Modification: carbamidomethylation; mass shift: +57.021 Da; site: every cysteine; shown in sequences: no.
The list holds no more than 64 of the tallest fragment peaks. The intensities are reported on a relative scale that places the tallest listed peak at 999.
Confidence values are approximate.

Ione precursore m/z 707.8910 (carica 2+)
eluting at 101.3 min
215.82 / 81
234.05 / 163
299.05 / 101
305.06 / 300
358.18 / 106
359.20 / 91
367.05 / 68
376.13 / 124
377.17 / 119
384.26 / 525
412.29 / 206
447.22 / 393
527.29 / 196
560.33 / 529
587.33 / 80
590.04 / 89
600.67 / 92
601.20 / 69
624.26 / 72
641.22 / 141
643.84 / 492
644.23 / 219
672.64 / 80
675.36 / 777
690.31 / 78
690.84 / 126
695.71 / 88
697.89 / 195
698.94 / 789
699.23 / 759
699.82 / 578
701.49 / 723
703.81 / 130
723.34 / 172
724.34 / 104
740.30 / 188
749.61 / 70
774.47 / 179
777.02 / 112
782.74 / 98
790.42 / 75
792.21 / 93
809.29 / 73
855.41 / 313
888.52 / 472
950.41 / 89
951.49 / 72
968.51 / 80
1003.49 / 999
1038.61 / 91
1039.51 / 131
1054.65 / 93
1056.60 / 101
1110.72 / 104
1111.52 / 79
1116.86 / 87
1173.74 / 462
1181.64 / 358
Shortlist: {"AGIGLDNVDIAAASK": "99%"}
Calculated mass: 1413.7464 Da
Mass error: +14.9 ppm
Bond coverage: 13 of 14
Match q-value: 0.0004
From protein: D-3-phosphoglycerate dehydrogenase (dsmv_3382, S7TC93)
Observed mass: 1413.767 Da
Fragment annotation: 234.05 is y2 | 299.05 is b4 | 305.06 is y3 | 358.18 is y4-H2O | 376.13 is y4 | 384.26 is a5 | 412.29 is b5 | 447.22 is y5 | 527.29 is b6 | 560.33 is y6 | 587.33 is y12++ | 624.26 is b7-NH3 | 641.22 is b7 | 643.84 is y13++ | 672.64 is y14++ | 675.36 is y7 | 698.94 is parent-H2O++ | 723.34 is b8-NH3 | 724.34 is b8-NH3 13C | 740.30 is b8 | 774.47 is y8 | 855.41 is b9 | 888.52 is y9 | 950.41 is b10-H2O | 968.51 is b10 | 1003.49 is y10 | 1039.51 is b11 | 1173.74 is y12 | 1181.64 is b13

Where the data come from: The analysed material came from Desulfococcus multivorans DSM 2059. Sample conditions: strain: 1be1 (DSM 2059); material: cells; extract: whole-cell lysate, tryptic digest (soluble proteins, shotgun). Digestion: trypsin. Which instrument? Bruker Daltonics amaZon series. Fragment tolerance: 0.5 m/z.